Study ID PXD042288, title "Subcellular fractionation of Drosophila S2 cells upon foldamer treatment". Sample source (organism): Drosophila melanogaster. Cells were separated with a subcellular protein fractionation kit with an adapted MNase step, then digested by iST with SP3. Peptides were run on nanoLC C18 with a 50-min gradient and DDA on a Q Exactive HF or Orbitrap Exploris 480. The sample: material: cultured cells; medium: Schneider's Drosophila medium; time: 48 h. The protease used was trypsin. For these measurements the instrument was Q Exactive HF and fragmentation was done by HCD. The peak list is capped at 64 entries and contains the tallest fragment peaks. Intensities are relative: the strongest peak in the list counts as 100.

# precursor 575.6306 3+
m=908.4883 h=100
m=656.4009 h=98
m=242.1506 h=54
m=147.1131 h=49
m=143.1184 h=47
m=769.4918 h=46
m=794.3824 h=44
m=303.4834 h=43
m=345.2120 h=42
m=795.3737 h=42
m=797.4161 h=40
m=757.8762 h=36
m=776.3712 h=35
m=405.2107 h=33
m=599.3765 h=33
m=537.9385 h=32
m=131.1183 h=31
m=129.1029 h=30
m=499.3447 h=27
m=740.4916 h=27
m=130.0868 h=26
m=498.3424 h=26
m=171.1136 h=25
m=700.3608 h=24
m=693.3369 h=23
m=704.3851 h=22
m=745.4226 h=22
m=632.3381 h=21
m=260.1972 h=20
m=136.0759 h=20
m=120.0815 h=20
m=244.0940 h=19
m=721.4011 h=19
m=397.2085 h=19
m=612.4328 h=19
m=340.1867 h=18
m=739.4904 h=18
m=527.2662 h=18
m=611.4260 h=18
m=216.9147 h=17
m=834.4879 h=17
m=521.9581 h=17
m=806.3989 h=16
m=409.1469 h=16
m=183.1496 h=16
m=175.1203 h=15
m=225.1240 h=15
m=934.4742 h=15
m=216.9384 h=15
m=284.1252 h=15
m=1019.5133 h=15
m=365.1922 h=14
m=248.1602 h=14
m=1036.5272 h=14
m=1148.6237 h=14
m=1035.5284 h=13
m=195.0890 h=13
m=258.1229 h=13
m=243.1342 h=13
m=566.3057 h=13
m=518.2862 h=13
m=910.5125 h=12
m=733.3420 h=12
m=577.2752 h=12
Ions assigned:
imm. F	120.0815
y1-18	129.1029
y1-17	130.0868
y1	147.1131
a2	183.1496
y2	248.1602
y3	345.2120
internal-GGHL	365.1922
y15^3	537.9385
y10-17^2	566.3057
b6	577.2752
y13^2	700.3608
y14^2	757.8762
y7	797.4161
y15^2	806.3989
y8	934.4742
y9	1035.5284
y9 M+1	1036.5272
y10	1148.6237
Peptide call: LPDGGHLTHGFFTPTK - 99%
Calculated mass: 1723.8682 Da
Matched intensity: 27%
Backbone bonds with an ion: 10 of 15
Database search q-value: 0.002
Protein match: Serine hydroxymethyltransferase (Shmt, Q9W457)
Position in protein: 198-213
Measured neutral mass: 1723.870 Da
Cleavage: one end was not made by the enzyme